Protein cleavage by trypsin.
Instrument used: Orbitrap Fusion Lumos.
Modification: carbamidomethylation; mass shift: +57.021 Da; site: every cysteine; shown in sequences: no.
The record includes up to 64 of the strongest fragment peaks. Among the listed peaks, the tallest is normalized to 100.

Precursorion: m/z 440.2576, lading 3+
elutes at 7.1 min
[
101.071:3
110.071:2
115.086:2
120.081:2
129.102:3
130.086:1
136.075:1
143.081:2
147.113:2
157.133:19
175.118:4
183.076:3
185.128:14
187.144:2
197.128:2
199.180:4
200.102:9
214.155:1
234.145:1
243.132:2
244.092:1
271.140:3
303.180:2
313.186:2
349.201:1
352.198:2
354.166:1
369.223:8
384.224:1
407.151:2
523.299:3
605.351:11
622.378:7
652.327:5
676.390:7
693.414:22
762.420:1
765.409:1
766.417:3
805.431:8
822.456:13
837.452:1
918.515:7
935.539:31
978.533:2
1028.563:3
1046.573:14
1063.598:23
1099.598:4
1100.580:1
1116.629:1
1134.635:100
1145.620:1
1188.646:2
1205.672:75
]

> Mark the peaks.
175.118 -> y1, 369.223 -> y3, 622.378 -> y5, 693.414 -> y6, 822.456 -> y7, 935.539 -> y8, 1063.598 -> y9, 1134.635 -> y10, 1205.672 -> y11, 185.128 -> b2, 384.224 -> b4, 352.198 -> y3-NH3, 605.351 -> y5-NH3, 303.180 -> y5-NH3(2+), 676.390 -> y6-NH3, 805.431 -> y7-NH3, 918.515 -> y8-NH3, 1046.573 -> y9-NH3, 523.299 -> y9-H2O(2+), 1116.629 -> y10-H2O, 1188.646 -> y11-NH3, 157.133 -> a2, 115.086 -> int AA-CO, 143.081 -> int AA, 200.102 -> int AQ, 243.132 -> int LE, 271.140 -> int AAQ, 313.186 -> int AQL, 101.071 -> Imm-Q

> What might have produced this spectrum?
{"LAAQLEAPRPPR": 0.99}

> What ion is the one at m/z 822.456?
Ion: y7. m/z: 822.456. Corresponds to the last 7 residues (EAPRPPR), charge 1+.

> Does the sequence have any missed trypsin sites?
There are none.